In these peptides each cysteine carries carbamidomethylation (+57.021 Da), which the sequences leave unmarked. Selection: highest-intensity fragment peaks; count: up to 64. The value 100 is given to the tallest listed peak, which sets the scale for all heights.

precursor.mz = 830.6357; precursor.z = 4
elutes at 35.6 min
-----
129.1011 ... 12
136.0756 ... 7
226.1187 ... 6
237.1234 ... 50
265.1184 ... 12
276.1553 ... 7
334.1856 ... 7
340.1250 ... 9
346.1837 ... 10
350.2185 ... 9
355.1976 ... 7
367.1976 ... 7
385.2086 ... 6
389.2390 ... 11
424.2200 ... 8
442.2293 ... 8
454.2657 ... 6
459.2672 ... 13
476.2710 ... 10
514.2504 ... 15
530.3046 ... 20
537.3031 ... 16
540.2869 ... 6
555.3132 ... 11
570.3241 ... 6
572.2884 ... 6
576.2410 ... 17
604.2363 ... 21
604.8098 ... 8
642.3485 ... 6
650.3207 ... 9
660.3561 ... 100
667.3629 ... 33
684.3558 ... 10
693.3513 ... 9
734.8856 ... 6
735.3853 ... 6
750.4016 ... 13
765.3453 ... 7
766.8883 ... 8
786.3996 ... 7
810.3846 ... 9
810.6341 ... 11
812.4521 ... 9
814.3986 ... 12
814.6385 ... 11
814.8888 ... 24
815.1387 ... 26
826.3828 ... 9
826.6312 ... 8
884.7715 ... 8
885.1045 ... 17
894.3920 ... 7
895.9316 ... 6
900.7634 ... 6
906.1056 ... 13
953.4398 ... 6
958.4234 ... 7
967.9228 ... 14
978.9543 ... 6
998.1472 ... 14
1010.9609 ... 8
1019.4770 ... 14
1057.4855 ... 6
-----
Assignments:
a2+ 237.1234
y6+ 667.3629
parent-CH4SO++++ 2nd isotope 815.1387
parent-CH4SO++++ isotope 814.8888
b5+ 604.2363
y5+ 530.3046
a5+ 576.2410
b16++ 967.9228
y7-CH4SO+ 750.4016
y23+++ 906.1056
y4+ 459.2672
y7+ 814.3986
b2+ 265.1184
parent-CH4SO++++ 814.6385
y3+ 346.1837
internal SDH 340.1250
parent-NH3++++ 826.3828
b11++ 650.3207
y12++ 693.3513
y13++ 766.8883
y17++ 1010.9609
parent-NH3++++ isotope 826.6312
y6++ 334.1856
b15++ 894.3920
immonium Y 136.0756
internal PEK 355.1976
b8+ 958.4234
b13++ 765.3453
internal PEKV 454.2657
y13-CH4SO++ isotope 735.3853
y16++ 953.4398
y10-CH4SO++ 540.2869
y13-CH4SO++ 734.8856
y10++ 572.2884
y15++ 895.9316
b9+ 1057.4855
y17-CH4SO++ 978.9543
Rank 1: TYSDHPEKVNKDDEEFIESNKM[Oxidation]HAINGR
Probability correct: 99%
PTMs: oxidation on M22 | Formula: C140H215N41O51S | Error: -2.2 ppm | Share of listed intensity explained: 56% | Bonds covered: 15 of 27 | Protein match: Ceruloplasmin (CP, P00450) | Location: 937-964 | Organism: Homo sapiens | Observed mass: 3318.514 Da | Order taken from the database: T1-Y2, S3-H5, P6-K8, N10-K11, I17-E18, S19-K21, N26-R28

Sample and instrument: In terms of species, the sample is from Homo sapiens. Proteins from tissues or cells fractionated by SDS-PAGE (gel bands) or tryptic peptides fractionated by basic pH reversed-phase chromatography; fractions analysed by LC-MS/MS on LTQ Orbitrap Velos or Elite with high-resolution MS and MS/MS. The sample: clinical group: histologically normal; time: fetal; material: gut; extract: basic reversed-phase peptide fractionation; method: basic reversed-phase fractionation, LTQ Orbitrap Elite; fraction: 18. The protein sample was treated with trypsin for digestion. The fragments were produced by HCD.